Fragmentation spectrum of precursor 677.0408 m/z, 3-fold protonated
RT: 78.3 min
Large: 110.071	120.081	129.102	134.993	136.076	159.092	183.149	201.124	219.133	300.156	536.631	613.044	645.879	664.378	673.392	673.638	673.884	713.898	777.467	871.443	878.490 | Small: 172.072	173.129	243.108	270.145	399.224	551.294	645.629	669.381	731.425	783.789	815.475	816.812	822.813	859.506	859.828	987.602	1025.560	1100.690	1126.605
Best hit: ALRYLNFFTKATPLSSTV
How sure: 0.90
Modifications: none
Precursor error: -1.9 ppm
Share of listed intensity explained: 29%
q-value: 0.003
Protein match: Proliferating cell nuclear antigen (PCNA, P12004)
Protein positions: 208-225
Taxon: Homo sapiens
Measured neutral mass: 2028.101 Da
Peak annotations: 120.081 = Imm-F, 136.076 = Imm-Y, 201.124 = y2-H2O, 219.133 = y2, 270.145 = internal ATP, 399.224 = internal TPLS, 713.898 = b12++, 731.425 = b6, 878.490 = b7, 1025.560 = b8, 1126.605 = b9

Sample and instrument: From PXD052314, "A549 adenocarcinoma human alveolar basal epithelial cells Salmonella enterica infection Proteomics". The study's record names Escherichia coli and Homo sapiens. Experimental condition: strain: A549; material: cells. These are peptides measured without any protease digest. Instrument: Orbitrap Exploris 480, HCD.